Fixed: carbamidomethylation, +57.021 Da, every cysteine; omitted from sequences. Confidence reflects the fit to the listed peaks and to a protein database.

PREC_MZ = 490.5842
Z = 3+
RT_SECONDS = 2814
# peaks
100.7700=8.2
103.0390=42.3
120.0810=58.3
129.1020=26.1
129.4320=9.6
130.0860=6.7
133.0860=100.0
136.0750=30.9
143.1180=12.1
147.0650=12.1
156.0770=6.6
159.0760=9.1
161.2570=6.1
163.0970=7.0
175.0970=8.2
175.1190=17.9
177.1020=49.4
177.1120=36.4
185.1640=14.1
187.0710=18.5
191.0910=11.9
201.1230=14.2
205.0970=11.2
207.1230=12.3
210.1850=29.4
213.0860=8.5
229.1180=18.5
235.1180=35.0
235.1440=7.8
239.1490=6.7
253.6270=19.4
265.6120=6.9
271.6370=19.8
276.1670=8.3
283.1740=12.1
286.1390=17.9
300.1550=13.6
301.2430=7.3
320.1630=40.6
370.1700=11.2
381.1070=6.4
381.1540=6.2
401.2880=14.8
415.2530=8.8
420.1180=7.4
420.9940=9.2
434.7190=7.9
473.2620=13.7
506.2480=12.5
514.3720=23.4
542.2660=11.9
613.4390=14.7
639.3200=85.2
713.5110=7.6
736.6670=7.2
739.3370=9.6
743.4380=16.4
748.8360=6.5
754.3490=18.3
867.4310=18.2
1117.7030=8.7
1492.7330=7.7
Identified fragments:
120.0810 → immonium F
175.1190 → y1
177.1020 → a2
205.0970 → b2
271.6370 → y4 2+
276.1670 → y2
286.1390 → internal DAV
300.1550 → internal IDA
320.1630 → y5 2+
542.2660 → y4
639.3200 → y5
754.3490 → y6
867.4310 → y7
Interpretation: GFIDAVIDPHETR
Match confidence: very high
Modified residues: none | Calculated mass: 1468.7310 Da | Mass error: -0.2 ppm | Bond coverage: 7 of 12 | Protein's organism: Mycobacterium tuberculosis | Neutral mass: 1468.731 Da | Residues the ladder does not order: G1-F2, I3-V6, H10-E11
Probably co-isolated: RHPDYSVVLLLR, 3+, precursor 489.95. Ions: y3 401.2880, b4 506.2480, y4 514.3720, y5 613.4390

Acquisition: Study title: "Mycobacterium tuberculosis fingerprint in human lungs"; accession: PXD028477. Species listed for the study: Homo sapiens and Mycobacterium tuberculosis H37Rv. Sample details: material: exhaled breath condensate; extract: total protein, trypsin digest. The peptides result from digestion with trypsin. Instrument for these spectra: Q Exactive HF-X.